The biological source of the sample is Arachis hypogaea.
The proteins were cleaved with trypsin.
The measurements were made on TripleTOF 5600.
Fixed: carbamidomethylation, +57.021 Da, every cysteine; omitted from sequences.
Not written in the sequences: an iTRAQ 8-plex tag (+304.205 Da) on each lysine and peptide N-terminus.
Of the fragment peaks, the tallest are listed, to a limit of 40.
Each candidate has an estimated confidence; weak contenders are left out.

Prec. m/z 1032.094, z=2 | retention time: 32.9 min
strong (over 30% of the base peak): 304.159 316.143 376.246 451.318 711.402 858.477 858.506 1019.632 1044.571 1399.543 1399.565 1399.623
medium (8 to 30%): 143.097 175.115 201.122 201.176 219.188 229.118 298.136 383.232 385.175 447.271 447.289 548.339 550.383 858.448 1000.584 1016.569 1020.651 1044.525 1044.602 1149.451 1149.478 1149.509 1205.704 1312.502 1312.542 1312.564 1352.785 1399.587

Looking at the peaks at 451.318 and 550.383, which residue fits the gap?
Peak-to-peak difference 99.065; matches valine (V), residue mass 99.068.

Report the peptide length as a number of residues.
Number of residues: 13.

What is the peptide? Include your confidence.
AATYFWPGSEVVK, 0.99

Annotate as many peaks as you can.
451.32 y1
550.38 y2
1205.70 y8
376.25 b1
447.29 b2
548.34 b3
711.40 b4
858.48 b5
1044.53 b6

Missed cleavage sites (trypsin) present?
Zero missed sites.

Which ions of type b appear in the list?
b1, b2, b3, b4, b5 and b6.

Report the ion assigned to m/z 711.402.
The signal at m/z 711.402 is annotated b4: the first 4 residues (AATY), charge 1+.